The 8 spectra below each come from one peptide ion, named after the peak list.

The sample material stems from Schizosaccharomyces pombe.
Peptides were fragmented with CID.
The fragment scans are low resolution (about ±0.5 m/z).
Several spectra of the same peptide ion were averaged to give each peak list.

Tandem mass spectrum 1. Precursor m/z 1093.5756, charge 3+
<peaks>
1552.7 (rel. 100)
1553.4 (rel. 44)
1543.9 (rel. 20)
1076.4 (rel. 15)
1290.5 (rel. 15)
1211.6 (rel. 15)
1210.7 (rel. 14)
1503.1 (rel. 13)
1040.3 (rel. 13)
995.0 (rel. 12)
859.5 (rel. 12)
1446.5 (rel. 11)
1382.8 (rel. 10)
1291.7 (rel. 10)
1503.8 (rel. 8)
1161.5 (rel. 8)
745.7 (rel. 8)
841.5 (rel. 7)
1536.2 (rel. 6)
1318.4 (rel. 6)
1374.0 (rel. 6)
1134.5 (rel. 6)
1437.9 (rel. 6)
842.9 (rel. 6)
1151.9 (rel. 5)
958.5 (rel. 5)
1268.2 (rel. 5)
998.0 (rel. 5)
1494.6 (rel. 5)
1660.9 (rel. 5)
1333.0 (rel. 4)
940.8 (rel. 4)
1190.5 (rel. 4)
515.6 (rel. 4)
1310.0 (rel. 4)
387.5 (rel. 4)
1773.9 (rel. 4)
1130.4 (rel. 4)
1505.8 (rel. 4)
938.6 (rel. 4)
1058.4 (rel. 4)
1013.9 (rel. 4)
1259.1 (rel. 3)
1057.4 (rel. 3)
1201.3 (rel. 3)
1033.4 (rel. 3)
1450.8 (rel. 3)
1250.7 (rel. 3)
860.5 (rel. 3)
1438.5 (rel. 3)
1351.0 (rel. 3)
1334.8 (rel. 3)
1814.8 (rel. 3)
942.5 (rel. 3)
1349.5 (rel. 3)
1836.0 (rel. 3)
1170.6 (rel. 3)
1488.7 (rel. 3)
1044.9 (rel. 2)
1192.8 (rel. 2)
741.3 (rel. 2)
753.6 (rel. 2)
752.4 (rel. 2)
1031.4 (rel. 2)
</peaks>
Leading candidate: AEVIQIEHITGVC(+57.02)PILTADM(+15.99)LVNTEQIVR
How sure: firm, 99%
Calculated mass: 3277.7050 Da | Share of listed intensity explained: 52% | Bond coverage: 13 of 28 | Taxon: Schizosaccharomyces pombe
Assignments: [(753.6, "y13^2"), (841.5, "y7-18"), (859.5, "y7"), (860.5, "y7 isotope"), (958.5, "y8"), (995.0, "y17^2"), (1033.4, "b9"), (1134.5, "b10"), (1210.7, "b22^2"), (1290.5, "b12"), (1291.7, "b12 isotope"), (1318.4, "b24^2"), (1382.8, "b25^2"), (1446.5, "b26^2"), (1450.8, "b13"), (1488.7, "y13-17"), (1503.1, "b27^2"), (1505.8, "y13"), (1543.9, "b28-18^2"), (1552.7, "b28^2"), (1660.9, "b15"), (1773.9, "b16")]

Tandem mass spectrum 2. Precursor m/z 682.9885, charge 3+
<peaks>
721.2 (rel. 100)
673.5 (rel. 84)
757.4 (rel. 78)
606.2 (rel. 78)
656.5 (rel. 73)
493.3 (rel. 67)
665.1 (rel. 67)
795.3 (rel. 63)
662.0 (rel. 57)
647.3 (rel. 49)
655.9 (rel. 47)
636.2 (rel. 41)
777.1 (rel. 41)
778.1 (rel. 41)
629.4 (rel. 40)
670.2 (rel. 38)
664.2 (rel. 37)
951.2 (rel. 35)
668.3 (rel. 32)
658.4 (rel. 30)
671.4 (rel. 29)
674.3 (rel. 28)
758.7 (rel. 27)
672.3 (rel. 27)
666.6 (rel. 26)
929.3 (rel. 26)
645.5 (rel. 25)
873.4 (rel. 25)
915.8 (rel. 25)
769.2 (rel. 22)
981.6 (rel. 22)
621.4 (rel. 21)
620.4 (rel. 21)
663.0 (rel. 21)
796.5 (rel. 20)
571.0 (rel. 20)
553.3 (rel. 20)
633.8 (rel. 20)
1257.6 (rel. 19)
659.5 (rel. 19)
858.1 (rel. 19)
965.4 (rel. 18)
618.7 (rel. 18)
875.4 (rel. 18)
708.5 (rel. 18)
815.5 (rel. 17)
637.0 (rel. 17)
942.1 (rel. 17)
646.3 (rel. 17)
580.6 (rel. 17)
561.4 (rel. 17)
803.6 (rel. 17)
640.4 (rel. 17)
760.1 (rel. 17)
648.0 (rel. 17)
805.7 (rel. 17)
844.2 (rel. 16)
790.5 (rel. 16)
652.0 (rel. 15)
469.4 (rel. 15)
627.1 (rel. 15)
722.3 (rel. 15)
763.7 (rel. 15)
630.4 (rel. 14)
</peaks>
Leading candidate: AATYM(+15.99)QIGEFELALC(+57.02)DAK
How sure: good, 90%
Calculated mass: 2045.9438 Da | Share of listed intensity explained: 27% | Bond coverage: 6 of 17 | Taxon: Schizosaccharomyces pombe
Assignments: [(493.3, "y4"), (606.2, "y5"), (620.4, "b11-18^2"), (627.1, "y11^2"), (629.4, "b11^2"), (664.2, "b6-18"), (721.2, "b13^2"), (790.5, "y7"), (795.3, "b7"), (858.1, "b15^2"), (942.1, "b17-18^2"), (951.2, "b17^2"), (1257.6, "b11")]

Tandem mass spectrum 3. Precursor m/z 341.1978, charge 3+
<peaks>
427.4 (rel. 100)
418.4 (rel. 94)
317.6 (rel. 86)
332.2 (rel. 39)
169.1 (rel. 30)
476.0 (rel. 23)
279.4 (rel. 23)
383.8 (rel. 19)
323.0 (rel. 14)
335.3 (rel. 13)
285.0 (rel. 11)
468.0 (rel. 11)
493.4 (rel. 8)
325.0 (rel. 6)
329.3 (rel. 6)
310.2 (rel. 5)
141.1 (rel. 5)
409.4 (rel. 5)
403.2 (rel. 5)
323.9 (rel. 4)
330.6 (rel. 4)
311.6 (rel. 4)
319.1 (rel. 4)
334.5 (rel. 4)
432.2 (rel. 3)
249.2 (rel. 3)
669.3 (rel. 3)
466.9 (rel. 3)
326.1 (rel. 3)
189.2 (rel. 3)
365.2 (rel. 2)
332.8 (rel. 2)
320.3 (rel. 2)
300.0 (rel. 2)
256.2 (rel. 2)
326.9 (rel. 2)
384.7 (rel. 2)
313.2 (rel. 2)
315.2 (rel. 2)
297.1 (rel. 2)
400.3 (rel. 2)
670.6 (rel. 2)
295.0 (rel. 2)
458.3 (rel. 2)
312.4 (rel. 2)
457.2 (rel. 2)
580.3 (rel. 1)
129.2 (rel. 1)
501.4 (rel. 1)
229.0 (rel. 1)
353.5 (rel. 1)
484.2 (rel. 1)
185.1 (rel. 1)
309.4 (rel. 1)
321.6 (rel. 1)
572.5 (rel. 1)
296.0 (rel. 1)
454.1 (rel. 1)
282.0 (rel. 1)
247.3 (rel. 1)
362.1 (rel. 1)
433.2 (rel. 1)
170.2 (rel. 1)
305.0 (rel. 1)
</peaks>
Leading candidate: APSPPATRPK
How sure: firm, 99%
Calculated mass: 1020.5716 Da | Share of listed intensity explained: 65% | Bond coverage: 4 of 9 | Taxon: Schizosaccharomyces pombe
Assignments: [(141.1, "a2"), (169.1, "b2"), (279.4, "y8-18^3"), (317.6, "y9^3"), (383.8, "y7^2"), (418.4, "y8-18^2"), (427.4, "y8^2"), (432.2, "b5-18"), (433.2, "b5-18 isotope"), (476.0, "y9^2"), (669.3, "y6")]

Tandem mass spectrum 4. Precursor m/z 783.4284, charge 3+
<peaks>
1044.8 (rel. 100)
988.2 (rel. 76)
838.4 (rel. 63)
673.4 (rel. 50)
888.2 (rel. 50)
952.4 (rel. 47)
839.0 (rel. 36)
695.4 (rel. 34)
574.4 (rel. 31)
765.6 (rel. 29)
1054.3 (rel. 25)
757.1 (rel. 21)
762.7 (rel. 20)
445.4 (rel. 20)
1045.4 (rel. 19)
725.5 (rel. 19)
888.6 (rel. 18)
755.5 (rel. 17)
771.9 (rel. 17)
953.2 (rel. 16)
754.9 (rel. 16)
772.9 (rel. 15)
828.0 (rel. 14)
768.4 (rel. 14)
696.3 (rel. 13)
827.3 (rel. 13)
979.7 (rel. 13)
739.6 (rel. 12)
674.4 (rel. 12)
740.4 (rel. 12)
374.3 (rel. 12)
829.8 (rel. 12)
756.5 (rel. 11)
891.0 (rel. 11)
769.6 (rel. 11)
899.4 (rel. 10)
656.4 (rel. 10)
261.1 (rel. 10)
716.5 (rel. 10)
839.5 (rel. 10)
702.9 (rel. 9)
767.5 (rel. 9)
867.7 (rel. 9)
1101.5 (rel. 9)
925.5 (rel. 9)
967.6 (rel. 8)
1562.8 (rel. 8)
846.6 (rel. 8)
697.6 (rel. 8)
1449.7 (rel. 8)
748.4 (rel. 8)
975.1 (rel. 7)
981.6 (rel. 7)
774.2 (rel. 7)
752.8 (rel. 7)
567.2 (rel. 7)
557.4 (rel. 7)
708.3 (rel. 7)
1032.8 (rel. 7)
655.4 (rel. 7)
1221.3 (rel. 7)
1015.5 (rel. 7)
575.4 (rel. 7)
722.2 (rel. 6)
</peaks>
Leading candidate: GIAPDLQTPQEALDLIVEAINK
How sure: firm, 99%
Calculated mass: 2347.2635 Da | Share of listed intensity explained: 57% | Bond coverage: 10 of 21 | Taxon: Schizosaccharomyces pombe
Assignments: [(261.1, "y2"), (374.3, "y3"), (445.4, "y4"), (557.4, "y5-17"), (574.4, "y5"), (575.4, "y5 isotope"), (656.4, "y6-17"), (673.4, "y6"), (674.4, "y6 isotope"), (695.4, "b7"), (696.3, "b7 isotope"), (716.5, "b14-18^2"), (725.5, "b14^2"), (827.3, "y15^2"), (838.4, "b16^2"), (888.2, "b17^2"), (899.4, "y8"), (952.4, "b18^2"), (988.2, "b19^2"), (1044.8, "b20^2"), (1054.3, "y19^2"), (1101.5, "b21^2"), (1449.7, "b14"), (1562.8, "b15")]

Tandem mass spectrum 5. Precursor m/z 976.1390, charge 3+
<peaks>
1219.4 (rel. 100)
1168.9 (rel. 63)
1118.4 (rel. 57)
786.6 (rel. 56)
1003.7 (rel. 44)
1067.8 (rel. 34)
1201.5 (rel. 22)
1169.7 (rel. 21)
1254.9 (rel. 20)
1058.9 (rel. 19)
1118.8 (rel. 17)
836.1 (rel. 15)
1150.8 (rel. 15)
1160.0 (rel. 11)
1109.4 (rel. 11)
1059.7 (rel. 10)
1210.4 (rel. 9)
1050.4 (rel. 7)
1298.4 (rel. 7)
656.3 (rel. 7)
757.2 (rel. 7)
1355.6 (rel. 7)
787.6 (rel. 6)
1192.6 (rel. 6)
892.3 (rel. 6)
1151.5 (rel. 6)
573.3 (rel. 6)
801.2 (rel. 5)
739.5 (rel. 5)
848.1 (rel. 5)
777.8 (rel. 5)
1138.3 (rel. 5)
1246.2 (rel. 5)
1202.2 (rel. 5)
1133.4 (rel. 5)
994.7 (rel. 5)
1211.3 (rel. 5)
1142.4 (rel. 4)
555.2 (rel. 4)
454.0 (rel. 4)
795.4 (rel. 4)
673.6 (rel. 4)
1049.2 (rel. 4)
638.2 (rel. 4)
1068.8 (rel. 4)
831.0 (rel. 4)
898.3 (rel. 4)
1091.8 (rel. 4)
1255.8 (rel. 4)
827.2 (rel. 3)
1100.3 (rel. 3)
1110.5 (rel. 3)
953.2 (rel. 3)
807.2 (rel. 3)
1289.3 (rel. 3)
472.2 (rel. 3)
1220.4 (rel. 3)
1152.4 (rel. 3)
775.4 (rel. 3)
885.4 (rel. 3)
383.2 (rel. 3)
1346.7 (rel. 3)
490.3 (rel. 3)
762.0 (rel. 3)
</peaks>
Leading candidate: ESDSATTTQTFSVPEELLRARTTANNS
How sure: firm, 99%
Calculated mass: 2925.3952 Da | Share of listed intensity explained: 61% | Bond coverage: 10 of 26 | Taxon: Schizosaccharomyces pombe
Assignments: [(472.2, "b5-18"), (490.3, "b5"), (573.3, "b6-18"), (775.4, "b8-18"), (786.6, "y14^2"), (836.1, "y15^2"), (953.2, "y17^2"), (1003.7, "y18^2"), (1058.9, "y19-18^2 or y19-17^2"), (1067.8, "y19^2"), (1109.4, "y20-18^2 or y20-17^2"), (1118.4, "y20^2"), (1168.9, "y21^2"), (1219.4, "y22^2"), (1254.9, "y23^2"), (1298.4, "y24^2")]

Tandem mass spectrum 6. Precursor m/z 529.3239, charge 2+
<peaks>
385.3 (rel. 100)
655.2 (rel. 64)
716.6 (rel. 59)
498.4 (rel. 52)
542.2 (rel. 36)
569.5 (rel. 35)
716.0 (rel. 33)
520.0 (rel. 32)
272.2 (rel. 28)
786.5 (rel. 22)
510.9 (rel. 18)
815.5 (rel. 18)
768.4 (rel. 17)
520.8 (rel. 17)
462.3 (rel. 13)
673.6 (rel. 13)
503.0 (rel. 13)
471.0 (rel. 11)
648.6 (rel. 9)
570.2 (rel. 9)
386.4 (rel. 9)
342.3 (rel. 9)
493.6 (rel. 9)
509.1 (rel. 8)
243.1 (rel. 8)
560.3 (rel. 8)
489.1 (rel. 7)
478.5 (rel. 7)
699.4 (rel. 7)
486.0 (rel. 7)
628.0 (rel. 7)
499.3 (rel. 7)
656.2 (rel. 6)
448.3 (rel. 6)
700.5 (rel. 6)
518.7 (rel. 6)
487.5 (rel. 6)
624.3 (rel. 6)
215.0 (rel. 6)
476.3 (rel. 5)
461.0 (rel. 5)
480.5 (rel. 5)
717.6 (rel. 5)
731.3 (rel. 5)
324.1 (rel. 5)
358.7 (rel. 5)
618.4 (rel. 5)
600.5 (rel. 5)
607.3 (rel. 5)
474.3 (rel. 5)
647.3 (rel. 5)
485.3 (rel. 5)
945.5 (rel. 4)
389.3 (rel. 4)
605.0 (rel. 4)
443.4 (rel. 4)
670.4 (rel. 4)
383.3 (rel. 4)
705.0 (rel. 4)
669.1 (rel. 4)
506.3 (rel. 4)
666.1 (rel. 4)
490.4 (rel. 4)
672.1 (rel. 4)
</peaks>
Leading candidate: ELVFAILPR
How sure: firm, 99%
Calculated mass: 1056.6332 Da | Share of listed intensity explained: 56% | Bond coverage: 6 of 8 | Taxon: Schizosaccharomyces pombe
Assignments: [(243.1, "b2"), (272.2, "y2"), (324.1, "b3-18"), (342.3, "b3"), (385.3, "y3"), (386.4, "y3 isotope"), (498.4, "y4"), (499.3, "y4 isotope"), (520.0, "prec-18^2"), (542.2, "b5-18"), (560.3, "b5"), (569.5, "y5"), (673.6, "b6"), (699.4, "y6-17"), (716.6, "y6"), (717.6, "y6 isotope"), (768.4, "b7-18"), (786.5, "b7"), (815.5, "y7")]

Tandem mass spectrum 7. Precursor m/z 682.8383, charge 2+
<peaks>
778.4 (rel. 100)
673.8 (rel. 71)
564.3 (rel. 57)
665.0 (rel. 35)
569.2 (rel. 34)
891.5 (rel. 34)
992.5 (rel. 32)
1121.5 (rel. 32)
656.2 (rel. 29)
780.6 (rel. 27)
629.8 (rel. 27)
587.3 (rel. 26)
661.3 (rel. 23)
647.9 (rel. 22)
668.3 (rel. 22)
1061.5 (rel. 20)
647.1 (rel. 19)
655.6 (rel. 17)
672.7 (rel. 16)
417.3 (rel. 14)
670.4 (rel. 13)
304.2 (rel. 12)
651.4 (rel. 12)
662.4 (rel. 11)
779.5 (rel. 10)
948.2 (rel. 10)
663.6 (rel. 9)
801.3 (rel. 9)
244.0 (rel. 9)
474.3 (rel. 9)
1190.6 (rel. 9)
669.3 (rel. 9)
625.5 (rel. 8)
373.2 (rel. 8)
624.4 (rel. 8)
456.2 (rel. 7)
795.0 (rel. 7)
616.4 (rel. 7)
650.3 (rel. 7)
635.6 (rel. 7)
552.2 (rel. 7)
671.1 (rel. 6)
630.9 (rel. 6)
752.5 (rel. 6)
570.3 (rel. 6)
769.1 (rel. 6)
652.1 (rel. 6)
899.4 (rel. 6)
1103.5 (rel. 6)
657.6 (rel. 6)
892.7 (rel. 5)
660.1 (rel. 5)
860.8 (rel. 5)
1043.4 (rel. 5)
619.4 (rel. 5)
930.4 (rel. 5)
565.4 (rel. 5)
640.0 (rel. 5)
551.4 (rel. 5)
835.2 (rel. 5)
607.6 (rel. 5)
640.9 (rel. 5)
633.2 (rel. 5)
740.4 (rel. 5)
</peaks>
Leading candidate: DQETLVDFLER
How sure: firm, 99%
Calculated mass: 1363.6620 Da | Share of listed intensity explained: 60% | Bond coverage: 9 of 10 | Taxon: Schizosaccharomyces pombe
Assignments: [(244.0, "b2"), (304.2, "y2"), (373.2, "b3"), (417.3, "y3"), (456.2, "b4-18"), (474.3, "b4"), (564.3, "y4"), (565.4, "y4 isotope"), (569.2, "b5-18"), (587.3, "b5"), (625.5, "y10^2"), (661.3, "y5-18"), (662.4, "y5-18 isotope"), (668.3, "b6-18"), (673.8, "prec-18^2"), (778.4, "y6"), (779.5, "y6 isotope"), (801.3, "b7"), (891.5, "y7"), (930.4, "b8-18"), (992.5, "y8"), (1043.4, "b9-18"), (1061.5, "b9"), (1103.5, "y9-18"), (1121.5, "y9"), (1190.6, "b10")]

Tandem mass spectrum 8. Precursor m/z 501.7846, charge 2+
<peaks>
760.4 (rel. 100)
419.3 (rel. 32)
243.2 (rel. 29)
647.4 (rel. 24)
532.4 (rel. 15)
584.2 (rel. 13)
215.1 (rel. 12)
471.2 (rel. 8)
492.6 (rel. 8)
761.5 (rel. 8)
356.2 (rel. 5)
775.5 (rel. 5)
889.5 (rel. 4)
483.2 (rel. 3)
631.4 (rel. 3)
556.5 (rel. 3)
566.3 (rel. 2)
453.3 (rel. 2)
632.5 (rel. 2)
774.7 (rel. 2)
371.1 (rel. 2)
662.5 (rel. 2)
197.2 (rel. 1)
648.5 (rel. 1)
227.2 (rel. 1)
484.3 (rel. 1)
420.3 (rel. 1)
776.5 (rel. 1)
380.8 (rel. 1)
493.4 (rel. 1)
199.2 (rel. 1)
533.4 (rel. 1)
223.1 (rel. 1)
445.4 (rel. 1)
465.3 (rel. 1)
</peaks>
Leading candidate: IELDIPFR
How sure: firm, 99%
Calculated mass: 1001.5546 Da | Share of listed intensity explained: 87% | Bond coverage: 5 of 7 | Taxon: Schizosaccharomyces pombe
Assignments: [(215.1, "a2"), (243.2, "b2"), (356.2, "b3"), (419.3, "y3"), (420.3, "y3 isotope"), (453.3, "b4-18"), (471.2, "b4"), (532.4, "y4"), (533.4, "y4 isotope"), (556.5, "a5"), (566.3, "b5-18"), (584.2, "b5"), (647.4, "y5"), (648.5, "y5 isotope"), (760.4, "y6"), (761.5, "y6 isotope"), (889.5, "y7")]